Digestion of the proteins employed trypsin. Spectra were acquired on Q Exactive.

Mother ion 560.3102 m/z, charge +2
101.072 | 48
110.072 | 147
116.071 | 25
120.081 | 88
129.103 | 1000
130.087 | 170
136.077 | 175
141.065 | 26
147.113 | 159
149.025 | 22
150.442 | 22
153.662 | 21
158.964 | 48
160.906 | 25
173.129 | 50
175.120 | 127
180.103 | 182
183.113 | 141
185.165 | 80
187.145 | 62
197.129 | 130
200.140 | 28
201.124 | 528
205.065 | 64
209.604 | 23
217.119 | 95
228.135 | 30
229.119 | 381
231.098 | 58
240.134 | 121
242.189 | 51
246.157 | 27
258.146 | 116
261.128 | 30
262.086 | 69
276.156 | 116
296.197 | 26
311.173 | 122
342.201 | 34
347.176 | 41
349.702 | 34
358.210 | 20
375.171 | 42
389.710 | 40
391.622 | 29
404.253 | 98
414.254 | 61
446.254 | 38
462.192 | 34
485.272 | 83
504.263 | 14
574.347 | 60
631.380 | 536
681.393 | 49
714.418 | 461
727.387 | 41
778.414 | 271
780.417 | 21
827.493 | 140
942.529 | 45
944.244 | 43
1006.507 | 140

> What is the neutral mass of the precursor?
Applying (m/z − 1.00728) × 2 yields 1118.606 Da.

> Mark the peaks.
129.103,y1-18
130.087,y1-17
147.113,y1
201.124,a2
228.135,int(GGL)
229.119,b2
258.146,y2-18
262.086,int(M[Oxidation]GG)
276.156,y2
342.201,b3
375.171,int(IM[Oxidation]GG)
389.710,y7(2+)
404.253,y3
414.254,y8-64(2+)
446.254,y8(2+)
631.380,y6
714.418,y7-64
778.414,y7
942.529,y9-64

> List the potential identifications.
LDIM[Oxidation]GGLKEK (99%)

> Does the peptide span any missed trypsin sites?
Missed cleavages: 1; C-terminal to K8.